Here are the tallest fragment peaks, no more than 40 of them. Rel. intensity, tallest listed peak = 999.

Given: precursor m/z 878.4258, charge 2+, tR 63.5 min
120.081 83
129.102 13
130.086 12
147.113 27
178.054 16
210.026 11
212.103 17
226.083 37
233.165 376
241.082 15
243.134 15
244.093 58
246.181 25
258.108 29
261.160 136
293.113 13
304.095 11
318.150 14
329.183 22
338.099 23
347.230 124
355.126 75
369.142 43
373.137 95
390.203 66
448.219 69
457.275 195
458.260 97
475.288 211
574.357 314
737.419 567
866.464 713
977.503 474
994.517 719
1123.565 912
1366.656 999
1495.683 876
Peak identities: 147.113 y1 +K, 246.181 y2 +V, 347.230 y3 +T, 475.288 y4 +Q, 574.357 y5 +V, 737.419 y6 +Y, 866.464 y7 +E, 994.517 y8 +Q, 1123.565 y9 +E, 1366.656 y11 +NE, 1495.683 y12 +E, 261.160 b2 +FI, 390.203 b3 +E, 129.102 y1-H2O, 130.086 y1-NH3, 457.275 y4-H2O, 458.260 y4-NH3, 977.503 y8-NH3, 233.165 a2, 226.083 internal EN-H2O, 243.134 internal IE, 244.093 internal EN, 258.108 internal EQ, 293.113 internal EY, 329.183 internal VQT, 355.126 internal ENE-H2O, 373.137 internal ENE, 120.081 Imm-F
Best hit: FIENEEQEYVQTVK (99%)
Modifications: none
Chemical formula: C78H118N18O28
Bond coverage: 11 of 13
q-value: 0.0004
Specificity: one end was not made by the enzyme

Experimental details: Source organism: Homo sapiens. Decellularized tissue sections; ECM enriched, solubilized in 8 M urea, reduced, alkylated, Lys-C and trypsin digested; label-free nanoUPLC-MS/MS (Orbitrap), Mascot search. Conditions of this sample: clinical group: ovarian cancer metastasis; extract: ECM enrichment, urea solubilization, trypsin digest. Proteins were cut into peptides with trypsin. Analysis was carried out on Q Exactive.